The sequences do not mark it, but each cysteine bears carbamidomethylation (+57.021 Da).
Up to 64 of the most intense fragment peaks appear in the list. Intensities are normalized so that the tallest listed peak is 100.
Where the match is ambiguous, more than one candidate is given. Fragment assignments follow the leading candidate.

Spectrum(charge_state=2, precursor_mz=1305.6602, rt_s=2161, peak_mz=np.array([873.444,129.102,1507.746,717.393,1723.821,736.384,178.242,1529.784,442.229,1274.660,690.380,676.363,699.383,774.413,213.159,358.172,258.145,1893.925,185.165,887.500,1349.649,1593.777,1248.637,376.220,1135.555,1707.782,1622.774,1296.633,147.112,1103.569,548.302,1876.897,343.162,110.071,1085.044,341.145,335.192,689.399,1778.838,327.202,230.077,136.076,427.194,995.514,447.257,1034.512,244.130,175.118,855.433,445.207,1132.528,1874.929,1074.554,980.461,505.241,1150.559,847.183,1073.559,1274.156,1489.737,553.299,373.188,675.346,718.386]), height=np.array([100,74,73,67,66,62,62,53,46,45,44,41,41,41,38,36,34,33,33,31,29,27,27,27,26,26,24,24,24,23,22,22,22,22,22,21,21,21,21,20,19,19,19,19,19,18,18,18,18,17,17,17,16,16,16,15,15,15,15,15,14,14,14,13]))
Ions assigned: immonium H (110.071), y1-H2O (129.102), y1 (147.112), a2 (185.165), b2 (213.159), int ND (230.077), int DK (244.130), y2-NH3 (258.145), b3 (327.202), int LND (343.162), int NDK (358.172), y3 (376.220), int HSTT (427.194), b4 (442.229), y4 (447.257), int NDKF (505.241), y5 (548.302), b5-NH3 (553.299), a6 (689.399), b6-H2O (699.383), b6 (717.393), y7 (736.384), b7 (774.413), y8-H2O (855.433), y8 (873.444), b8 (887.500), y10 (1073.559), y10 13C (1074.554), y20^2 (1085.044), b10 (1103.569), y14-H2O (1489.737), y14 (1507.746), y15 (1622.774), y16 (1723.821), b17 (1874.929), y18-NH3 (1876.897), y18 (1893.925)
Shortlist:
* VLNDKFGITDGLM(diox)TTVHSTTATQK, good, 90%
Modifications: dioxidation on M13
Elemental formula: C111H184N30O40S
Calculated mass: 2609.3007 Da
Mass error: +2.0 ppm
Backbone bonds with an ion: 15 of 23
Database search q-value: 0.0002
Order taken from the database: V1-L2, K5-F6, G11-T14, T15-V16, S18-T19, T22-Q23

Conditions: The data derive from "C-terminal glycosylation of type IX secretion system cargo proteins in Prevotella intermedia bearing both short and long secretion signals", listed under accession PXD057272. Sample origin: Prevotella intermedia ATCC 25611 = DSM 20706. The sample: strain: ATCC 25611; medium: brain-heart infusion and tryptic soy broth with hemin, vitamin K and cysteine; time: 24 h growth. The protease used was trypsin. Spectra from Orbitrap Fusion Lumos.